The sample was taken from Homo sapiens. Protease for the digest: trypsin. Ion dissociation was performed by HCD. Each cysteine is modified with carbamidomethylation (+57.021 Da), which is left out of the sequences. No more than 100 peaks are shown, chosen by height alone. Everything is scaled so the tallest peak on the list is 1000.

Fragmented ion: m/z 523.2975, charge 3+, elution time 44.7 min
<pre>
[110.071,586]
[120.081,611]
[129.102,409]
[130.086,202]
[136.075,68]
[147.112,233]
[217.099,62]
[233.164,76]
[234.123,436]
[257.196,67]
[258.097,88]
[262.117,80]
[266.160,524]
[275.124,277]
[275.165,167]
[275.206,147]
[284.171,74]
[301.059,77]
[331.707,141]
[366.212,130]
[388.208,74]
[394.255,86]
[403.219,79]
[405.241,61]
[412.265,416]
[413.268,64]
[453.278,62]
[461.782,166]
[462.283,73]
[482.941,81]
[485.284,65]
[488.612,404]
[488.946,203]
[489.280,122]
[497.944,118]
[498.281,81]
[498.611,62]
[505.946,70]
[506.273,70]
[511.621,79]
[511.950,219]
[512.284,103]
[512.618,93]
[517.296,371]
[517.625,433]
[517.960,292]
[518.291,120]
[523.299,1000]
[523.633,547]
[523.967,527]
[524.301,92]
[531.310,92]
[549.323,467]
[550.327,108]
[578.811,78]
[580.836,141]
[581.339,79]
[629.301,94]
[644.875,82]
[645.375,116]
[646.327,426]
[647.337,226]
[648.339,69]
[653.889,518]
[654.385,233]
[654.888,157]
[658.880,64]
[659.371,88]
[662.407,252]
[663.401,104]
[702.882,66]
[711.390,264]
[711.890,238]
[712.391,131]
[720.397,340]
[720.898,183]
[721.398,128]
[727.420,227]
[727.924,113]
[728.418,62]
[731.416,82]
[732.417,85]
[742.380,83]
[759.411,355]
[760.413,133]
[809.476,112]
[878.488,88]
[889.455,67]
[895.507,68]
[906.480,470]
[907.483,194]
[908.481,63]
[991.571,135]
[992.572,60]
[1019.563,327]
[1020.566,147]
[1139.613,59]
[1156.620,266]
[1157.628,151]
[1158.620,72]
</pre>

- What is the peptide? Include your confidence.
  1) NFLRDLFLHHKK | secure

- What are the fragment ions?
  110.071 imm. H
120.081 imm. F
129.102 y1-H2O+
130.086 y1-NH3+
147.112 y1+
234.123 a2+
257.196 y2-H2O+
262.117 b2+
266.160 internal-HK
275.124 internal-HH
275.165 y4++
275.206 y2+
331.707 y5++
388.208 internal-LHH
394.255 y3-H2O+
403.219 internal-HHK
405.241 y6++
412.265 y3+
413.268 y3+ 13C
461.782 y7++
462.283 y7++ 13C
485.284 y11+++
517.296 p-H2O+++
517.625 p-NH3+++
517.960 p-NH3+++ 13C
518.291 p-NH3+++ 13C2
523.299 p+++
523.633 p+++ 13C
523.967 p+++ 13C2
524.301 p+++ 13C3
531.310 y4-H2O+
549.323 y4+
550.327 y4+ 13C
578.811 b9++
629.301 b5-NH3+
645.375 y5-NH3+
646.327 b5+
653.889 y10++
654.385 y10++ 13C
654.888 y10++ 13C2
662.407 y5+
702.882 b11-NH3++
711.390 b11++
711.890 b11++ 13C
712.391 b11++ 13C2
727.420 y11++
727.924 y11++ 13C
731.416 a6+
742.380 b6-NH3+
759.411 b6+
760.413 b6+ 13C
809.476 y6+
878.488 a7+
889.455 b7-NH3+
906.480 b7+
907.483 b7+ 13C
908.481 b7+ 13C2
991.571 a8+
992.572 a8+ 13C
1019.563 b8+
1020.566 b8+ 13C
1156.620 b9+
1157.628 b9+ 13C